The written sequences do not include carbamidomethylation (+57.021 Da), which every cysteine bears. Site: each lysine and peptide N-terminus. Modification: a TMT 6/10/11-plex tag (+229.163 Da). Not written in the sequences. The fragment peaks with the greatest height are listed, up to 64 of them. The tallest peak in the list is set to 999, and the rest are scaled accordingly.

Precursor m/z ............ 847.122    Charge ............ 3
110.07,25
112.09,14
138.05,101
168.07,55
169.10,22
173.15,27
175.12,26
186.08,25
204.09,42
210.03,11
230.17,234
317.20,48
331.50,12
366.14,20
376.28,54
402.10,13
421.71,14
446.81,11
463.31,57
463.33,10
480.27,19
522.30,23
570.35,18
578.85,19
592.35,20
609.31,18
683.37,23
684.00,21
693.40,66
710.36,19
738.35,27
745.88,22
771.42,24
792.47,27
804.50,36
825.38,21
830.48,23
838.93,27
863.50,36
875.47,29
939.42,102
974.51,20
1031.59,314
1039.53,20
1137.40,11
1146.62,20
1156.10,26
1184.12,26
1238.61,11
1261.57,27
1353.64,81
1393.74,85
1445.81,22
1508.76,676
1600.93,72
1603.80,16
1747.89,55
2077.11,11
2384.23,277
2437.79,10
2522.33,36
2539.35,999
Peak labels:
376.28: y1 +K
463.31: y2 +S
592.35: y3 +E
693.40: y4 +T
792.47: y5 +V
863.50: y6 +A
1031.59: y8 +PA
1146.62: y9 +D
1600.93: y11 +PK
317.20: b1 +S
480.27: b2 +Y
609.31: b3 +E
738.35: b4 +E
825.38: b5 +S
939.42: b6 +N
1393.74: b8 +PK
1508.76: b9 +D
838.93: b11 2+ +PA
1747.89: b12 +A
974.51: b14 2+ +VT
745.88: b9-H2O 2+
710.36: a4
2539.35: prec
169.10: internal-PA
570.35: internal-PKD
230.17: whole tag
What it could be:
* SYEESNPKDPAAVTESK - near certain, 99%
Modified residues: only the fixed ones; Elemental formula: C102[13C]12H182N23[15N]3O38; Calculated mass: 2538.3422 Da; Share of listed intensity explained: 72%; Bonds covered: 14 of 16; Cleavage: one end was not made by the enzyme; Order not fixed by the main ion series: P7-K8, P10-A11

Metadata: Biological source: Homo sapiens. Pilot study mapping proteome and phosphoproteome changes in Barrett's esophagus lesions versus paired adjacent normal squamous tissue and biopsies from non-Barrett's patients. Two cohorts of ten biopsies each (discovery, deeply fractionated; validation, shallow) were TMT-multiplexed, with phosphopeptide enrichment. Experimental condition: material: esophageal biopsy; multiplexed: Barrett's esophagus, paired adjacent normal and non-Barrett's control biopsies. The proteins had been digested by trypsin. Instrument | Q Exactive HF-X. Fragment m/z values are singly charged equivalents where a charge could be assigned, and as recorded otherwise.